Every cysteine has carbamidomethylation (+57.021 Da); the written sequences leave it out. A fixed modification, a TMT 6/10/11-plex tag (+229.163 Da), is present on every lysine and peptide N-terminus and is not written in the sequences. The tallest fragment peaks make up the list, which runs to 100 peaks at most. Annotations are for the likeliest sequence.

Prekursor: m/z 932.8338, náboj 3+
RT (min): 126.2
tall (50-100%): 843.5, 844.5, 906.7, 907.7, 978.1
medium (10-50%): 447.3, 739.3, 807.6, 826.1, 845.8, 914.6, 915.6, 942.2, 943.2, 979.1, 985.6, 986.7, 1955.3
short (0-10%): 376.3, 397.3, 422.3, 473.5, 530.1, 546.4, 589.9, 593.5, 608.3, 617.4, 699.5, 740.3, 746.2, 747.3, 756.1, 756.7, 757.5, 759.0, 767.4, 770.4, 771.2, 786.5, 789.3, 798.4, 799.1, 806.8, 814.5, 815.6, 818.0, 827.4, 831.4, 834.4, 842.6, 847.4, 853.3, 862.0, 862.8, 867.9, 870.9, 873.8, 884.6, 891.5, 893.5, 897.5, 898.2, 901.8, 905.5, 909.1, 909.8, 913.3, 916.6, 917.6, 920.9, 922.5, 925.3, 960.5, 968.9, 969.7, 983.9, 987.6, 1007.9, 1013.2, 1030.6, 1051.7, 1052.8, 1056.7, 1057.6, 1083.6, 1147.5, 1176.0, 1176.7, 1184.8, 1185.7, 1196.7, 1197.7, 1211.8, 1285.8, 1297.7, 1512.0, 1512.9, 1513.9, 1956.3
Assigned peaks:
  376.3 y1
  447.3 y2
  546.4 y3
  617.4 y4
  843.5 y6
  422.3 y6^2
  914.6 y7
  985.6 y8
  1056.7 y9
  1184.8 y10
  1285.8 y11
  608.3 b3
  739.3 b4
  1083.6 b8
  1196.7 b9
  1297.7 b10
  756.7 b12^2
  870.9 b14^2
  906.7 b15^2
  942.2 b16^2
  968.9 b17-H2O^2 or b17-NH3^2
  740.3 b4 13C
  1197.7 b9 13C
Sequences that fit: {"SYQMSVGTLTDVTQAAAPEAVAK": 0.99}
Modified residues: only the fixed ones
Elemental formula: C116[13C]8H204N28[15N]2O40S
Theoretical neutral mass: 2795.4781 Da
Mass error: +0.5 ppm
Explained intensity: 36%
Bond coverage: 15 of 22
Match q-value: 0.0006
Taxon: Paratrimastix pyriformis
Peptide ends: one end was not made by the enzyme

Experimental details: The sample was taken from Paratrimastix pyriformis. Sample details: material: cells; tmt channels: differential centrifugation subcellular fractions (LOPIT). The protease used was trypsin. Data were collected with CID fragmentation on Orbitrap Fusion. Fragment masses are of low resolution, good to about 0.5 m/z.